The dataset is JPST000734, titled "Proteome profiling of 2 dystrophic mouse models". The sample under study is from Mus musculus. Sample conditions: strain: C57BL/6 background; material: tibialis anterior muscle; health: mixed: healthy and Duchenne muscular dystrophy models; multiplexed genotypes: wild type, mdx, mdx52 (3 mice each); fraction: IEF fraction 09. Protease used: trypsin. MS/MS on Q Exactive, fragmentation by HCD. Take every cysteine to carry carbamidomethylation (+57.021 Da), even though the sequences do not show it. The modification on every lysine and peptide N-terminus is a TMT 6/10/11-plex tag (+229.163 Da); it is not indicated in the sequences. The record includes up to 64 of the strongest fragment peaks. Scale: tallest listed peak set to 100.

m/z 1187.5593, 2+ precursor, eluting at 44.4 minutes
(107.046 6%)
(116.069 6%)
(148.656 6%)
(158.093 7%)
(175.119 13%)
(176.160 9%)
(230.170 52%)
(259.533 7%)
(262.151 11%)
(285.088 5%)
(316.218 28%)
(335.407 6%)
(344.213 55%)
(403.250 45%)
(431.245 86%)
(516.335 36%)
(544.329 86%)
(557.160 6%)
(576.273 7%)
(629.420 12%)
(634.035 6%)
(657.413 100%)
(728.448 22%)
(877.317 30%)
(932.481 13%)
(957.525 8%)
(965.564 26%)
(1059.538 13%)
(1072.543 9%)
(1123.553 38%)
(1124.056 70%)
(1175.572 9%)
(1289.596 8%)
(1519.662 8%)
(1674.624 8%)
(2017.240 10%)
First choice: NSLLAGGDDDTM(ox)SVISGM(ox)SSR
ID confidence: 0.90
Close rivals: none
Modifications: oxidation on M12 and oxidation on M18
Precursor error: +2.1 ppm
Matched intensity: 67%
Backbone bonds with an ion: 9 of 20
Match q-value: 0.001
Residues whose order the peaks leave open: G6-D8, D10-S19
Peak assignments:
m/z 175.119: y1+
m/z 262.151: y2+
m/z 344.213: b1+
m/z 431.245: b2+
m/z 544.329: b3+
m/z 657.413: b4+
m/z 728.448: b5+
m/z 957.525: b8+
m/z 1072.543: b9+
m/z 158.093: y1-NH3+
m/z 576.273: y6-CH4SO+
m/z 316.218: a1+
m/z 403.250: a2+
m/z 516.335: a3+
m/z 629.420: a4+
m/z 230.170: intact tag